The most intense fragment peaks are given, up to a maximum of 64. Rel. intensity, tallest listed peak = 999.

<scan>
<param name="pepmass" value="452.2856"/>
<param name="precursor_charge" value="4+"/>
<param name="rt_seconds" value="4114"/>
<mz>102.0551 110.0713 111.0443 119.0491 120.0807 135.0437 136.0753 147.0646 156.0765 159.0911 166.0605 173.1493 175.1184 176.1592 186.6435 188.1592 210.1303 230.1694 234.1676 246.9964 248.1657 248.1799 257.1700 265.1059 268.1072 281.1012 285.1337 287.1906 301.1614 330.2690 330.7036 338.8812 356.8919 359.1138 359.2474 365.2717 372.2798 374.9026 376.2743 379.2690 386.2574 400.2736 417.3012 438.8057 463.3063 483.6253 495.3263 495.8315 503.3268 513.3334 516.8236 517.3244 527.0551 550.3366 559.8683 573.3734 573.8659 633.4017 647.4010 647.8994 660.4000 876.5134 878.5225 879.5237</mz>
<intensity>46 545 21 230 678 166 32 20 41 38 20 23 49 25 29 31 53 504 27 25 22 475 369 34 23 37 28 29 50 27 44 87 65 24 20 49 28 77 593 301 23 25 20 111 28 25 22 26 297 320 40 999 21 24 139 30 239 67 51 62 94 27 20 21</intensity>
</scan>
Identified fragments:
  376.2743 y1 +K(tmt)
  513.3334 y2 +H
  257.1700 y2(2+)
  660.4000 y3 +F
  330.7036 y3(2+)
  287.1906 b1 +(tmt)-G
  400.2736 b2 +I
  379.2690 b3(2+) +K(tmt)
  517.3244 b5(2+) +FE
  573.8659 b6(2+) +I
  647.4010 b7(2+) +F
  359.2474 y1-NH3
  372.2798 a2
  285.1337 internal FH
  102.0551 imm(E)
  110.0713 imm(H)
  120.0807 imm(F)
  230.1694 intact tag
  647.8994 b7(2+) 13C
What it could be:
1) (tmt)-GIK(tmt)FEIFHK(tmt) [99%]
Formula: C79[13C]12H143N16[15N]3O18 | Monoisotopic mass: 1805.1172 Da | Precursor error: -2.2 ppm | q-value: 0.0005 | From protein: Coiled-coil and C2 domain-containing protein 1B (Cc2d1b, Q8BRN9) | Residues: 767-775 | Protein's organism: Mus musculus | Residues the ladder does not order: F4-E5

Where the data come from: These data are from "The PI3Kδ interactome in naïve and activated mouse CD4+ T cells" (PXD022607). The sample was sourced from Mus musculus. Streptavidin pull-down of p110δ-AviTag or control from lysates; in-gel trypsin digestion; TMT10plex labelling; high-pH reversed-phase fractionation; nLC-MS/MS on Q Exactive Plus with HCD. Recorded for this sample: material: CD4+ T cell blasts; extract: streptavidin affinity purification; mixed: p110δ-AviTag vs control pull-down, unstimulated vs TCR-stimulated. The digesting enzyme was trypsin. Note that the data were acquired on Q Exactive Plus with HCD fragmentation.